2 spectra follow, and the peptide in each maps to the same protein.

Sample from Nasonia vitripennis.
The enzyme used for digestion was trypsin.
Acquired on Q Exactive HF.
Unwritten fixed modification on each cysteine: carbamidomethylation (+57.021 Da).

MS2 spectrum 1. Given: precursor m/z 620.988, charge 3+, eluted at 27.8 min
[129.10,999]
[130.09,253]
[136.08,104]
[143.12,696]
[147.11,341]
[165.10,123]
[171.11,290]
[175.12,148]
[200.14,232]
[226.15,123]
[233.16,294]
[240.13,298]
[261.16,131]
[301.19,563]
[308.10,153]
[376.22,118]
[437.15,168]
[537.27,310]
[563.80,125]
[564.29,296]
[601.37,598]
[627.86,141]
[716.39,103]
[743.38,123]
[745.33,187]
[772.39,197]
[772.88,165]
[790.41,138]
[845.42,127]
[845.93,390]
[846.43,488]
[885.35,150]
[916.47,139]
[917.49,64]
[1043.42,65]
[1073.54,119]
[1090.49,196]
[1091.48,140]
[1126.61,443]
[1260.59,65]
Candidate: AVFCEKPIAEDPKGTAK (secure, 99%)
Fragment annotation: 129.10: y1-H2O; 143.12: a2; 601.37: y6; 301.19: y6²⁺; 846.43: y15²⁺+i; 1126.61: y11; 845.93: y15²⁺; 147.11: y1; 564.29: y15³⁺; 171.11: b2; 130.09: y1-NH3; 200.14: y2-H2O; 772.39: y14²⁺; 437.15: internal FCE; 308.10: internal FC; 627.86: y12²⁺; 916.47: y9; 563.80: y11²⁺; 743.38: b13²⁺; 226.15: internal KP; 376.22: y4; 716.39: y7; 1260.59: b11

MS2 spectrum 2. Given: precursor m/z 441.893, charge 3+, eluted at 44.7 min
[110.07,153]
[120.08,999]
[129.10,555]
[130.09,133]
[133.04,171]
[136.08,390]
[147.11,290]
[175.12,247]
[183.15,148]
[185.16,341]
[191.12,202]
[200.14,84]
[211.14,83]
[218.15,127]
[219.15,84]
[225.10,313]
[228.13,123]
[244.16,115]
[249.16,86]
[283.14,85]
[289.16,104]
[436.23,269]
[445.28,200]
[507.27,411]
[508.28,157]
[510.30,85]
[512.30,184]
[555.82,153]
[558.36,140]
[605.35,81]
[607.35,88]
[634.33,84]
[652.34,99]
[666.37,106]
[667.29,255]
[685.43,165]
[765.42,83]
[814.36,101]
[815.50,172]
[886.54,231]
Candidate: NGKPLFCAFNR (secure, 99%)
Fragment annotation: 120.08: immonium F; 507.27: y4; 436.23: y3; 667.29: y5; 175.12: y1; 133.04: immonium C(cam); 289.16: y2; 814.36: y6; 283.14: b3-NH3; 510.30: b5
Probably mixed in: LVSHAGSLINLAK (3+), giving 147.11: y1; 218.15: y2; 445.28: y4; 558.36: y5; 652.34: b7; 765.42: b8; 815.50: y8; 886.54: y9

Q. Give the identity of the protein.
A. Inositol 2-dehydrogenase (100120331, A0A7M7HEE9).

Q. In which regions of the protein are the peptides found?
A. AVFCEKPIAEDPKGTAK (136-152), NGKPLFCAFNR (160-170).

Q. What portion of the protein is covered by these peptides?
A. 28 of 389 residues (7%).